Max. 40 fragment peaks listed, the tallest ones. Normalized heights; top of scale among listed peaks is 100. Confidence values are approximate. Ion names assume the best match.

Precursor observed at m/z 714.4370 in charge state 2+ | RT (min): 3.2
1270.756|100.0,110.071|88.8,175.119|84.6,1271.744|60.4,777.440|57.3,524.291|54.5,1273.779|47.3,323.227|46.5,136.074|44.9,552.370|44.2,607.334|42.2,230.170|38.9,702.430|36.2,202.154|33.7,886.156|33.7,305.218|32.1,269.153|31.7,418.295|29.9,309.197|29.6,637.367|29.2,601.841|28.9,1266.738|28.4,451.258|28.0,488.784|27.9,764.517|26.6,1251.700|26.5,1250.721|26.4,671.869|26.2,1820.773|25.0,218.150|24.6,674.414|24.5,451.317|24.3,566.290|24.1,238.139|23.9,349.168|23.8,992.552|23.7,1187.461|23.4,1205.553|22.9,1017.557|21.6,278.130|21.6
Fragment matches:
m/z 451.317: y1
m/z 552.370: y2
m/z 607.334: b3
m/z 764.517: y4
m/z 777.440: b5
Best hit: (tmtpro)-TSNGLVTK(tmtpro)
Confidence in the match: leaning, 80%
Other contenders: something unlisted, doubtful, 20%

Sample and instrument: Species sampled: Homo sapiens. Experimental condition: run type: fraction series; material: spinal cord tissue; extract: high-pH reversed-phase peptide fraction; fraction: 05. The peptides come from proteins digested with trypsin. Mass spectrometer: Orbitrap Astral. Fragmentation method: HCD.